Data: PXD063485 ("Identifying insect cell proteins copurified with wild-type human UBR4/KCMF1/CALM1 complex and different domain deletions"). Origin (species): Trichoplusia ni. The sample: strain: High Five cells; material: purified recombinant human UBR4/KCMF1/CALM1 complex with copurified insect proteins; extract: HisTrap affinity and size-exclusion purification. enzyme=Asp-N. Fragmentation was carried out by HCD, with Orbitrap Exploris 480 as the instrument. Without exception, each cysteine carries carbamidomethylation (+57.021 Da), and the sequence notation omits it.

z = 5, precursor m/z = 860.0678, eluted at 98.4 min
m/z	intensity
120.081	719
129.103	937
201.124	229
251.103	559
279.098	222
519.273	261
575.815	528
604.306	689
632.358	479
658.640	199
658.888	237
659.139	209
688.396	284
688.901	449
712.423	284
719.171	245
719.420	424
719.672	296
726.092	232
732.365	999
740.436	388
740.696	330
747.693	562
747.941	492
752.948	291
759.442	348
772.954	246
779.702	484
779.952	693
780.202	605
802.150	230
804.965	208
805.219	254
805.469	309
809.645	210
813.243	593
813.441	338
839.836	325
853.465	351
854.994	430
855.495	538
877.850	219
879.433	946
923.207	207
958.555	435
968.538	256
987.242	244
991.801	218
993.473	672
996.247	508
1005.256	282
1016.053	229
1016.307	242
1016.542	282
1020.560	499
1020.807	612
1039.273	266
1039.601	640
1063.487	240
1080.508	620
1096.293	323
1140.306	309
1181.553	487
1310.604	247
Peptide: DSLKQKAEHLIIKGFPEKIVKLN[Deamidated]ELLETSNFQNRDLS - 0.55 or DSLKQKAEHLIIKGFPEKIVKLNELLETSNFQNRDLS selected as M+1 - 0.15
Deamidation and a 13C precursor both add about 1 Da.
Fragment annotation under the best match: [(604.31, "y_5+"), (732.37, "y_6+ +Q"), (879.43, "y_7+ +F"), (993.47, "y_8+ +N"), (1080.51, "y_9+ +S"), (1181.55, "y_10+ +T"), (1310.60, "y_11+ +E"), (519.27, "b_9++"), (575.82, "b_10++ +L"), (632.36, "b_11++ +I"), (688.90, "b_12++ +I"), (752.95, "b_13++ +K"), (854.99, "b_15++ +GF"), (688.40, "b_18+++ +PEK"), (726.09, "b_19+++ +I"), (877.85, "b_23+++"), (958.56, "b_25+++ +EL"), (996.25, "b_26+++ +L"), (1039.27, "b_27+++ +E"), (201.12, "y_2-H2O+"), (1063.49, "y_9-NH3+"), (120.08, "Imm-F"), (855.50, "b_15++ 13C"), (1039.60, "b_27+++ 13C")]